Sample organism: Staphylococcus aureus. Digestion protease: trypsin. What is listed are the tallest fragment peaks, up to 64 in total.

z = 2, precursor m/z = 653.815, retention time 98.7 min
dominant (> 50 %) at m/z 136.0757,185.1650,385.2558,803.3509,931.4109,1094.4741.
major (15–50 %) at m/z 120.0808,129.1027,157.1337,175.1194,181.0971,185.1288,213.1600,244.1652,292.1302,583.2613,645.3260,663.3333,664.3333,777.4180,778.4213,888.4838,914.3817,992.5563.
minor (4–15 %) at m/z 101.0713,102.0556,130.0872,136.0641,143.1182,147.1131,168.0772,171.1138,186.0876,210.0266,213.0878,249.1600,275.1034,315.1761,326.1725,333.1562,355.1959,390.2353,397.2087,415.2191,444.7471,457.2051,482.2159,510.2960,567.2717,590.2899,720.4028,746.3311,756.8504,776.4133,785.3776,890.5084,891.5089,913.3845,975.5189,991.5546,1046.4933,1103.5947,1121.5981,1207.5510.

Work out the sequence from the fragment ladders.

Converting the precursor at m/z 653.815 (2+) to neutral mass gives 1305.615 Da.

y ladder, starting at 19.018 for water plus a proton, read from the C-terminus:
y1 175.1194: +156.1016 = R
y3 482.2159: +307.0965 = possibly C(+57.02) + F
y4 583.2613: +101.0454 = T
y5 746.3311: +163.0698 = Y
y6 803.3509: +57.0198 = G
y7 931.4109: +128.0600 = Q
y8 1094.4741: +163.0632 = Y
y9 1207.5510: +113.0769 = L/I
Last y ion to whole peptide (MH+): 99.07 = V

Partial sequence: VLYQGYT[307.0965]R. Leu and Ile weigh the same, so both are written L.

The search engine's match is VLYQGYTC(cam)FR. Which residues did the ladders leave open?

307.0965: C(cam)F, 307.099 by calculation
The whole peptide comes to 1305.618 Da, against 1305.615 measured.

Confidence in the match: 0.99
Assignments:
101.0713 → Imm-Q
120.0808 → Imm-F
136.0757 → Imm-Y
175.1194 → y1
185.1650 → a2
186.0876 → QG internal
213.1600 → b2
292.1302 → YQ internal
457.2051 → y7-H2O^2
482.2159 → y3
583.2613 → y4
746.3311 → y5
803.3509 → y6
914.3817 → y7-NH3
931.4109 → y7
1094.4741 → y8
1207.5510 → y9
Further peaks fit a co-eluting peptide: ALETLLGTDSGVK (2+), giving y1 147.1131, b2 185.1288, y4 390.2353, b4 415.2191, y7 663.3333, y8 776.4133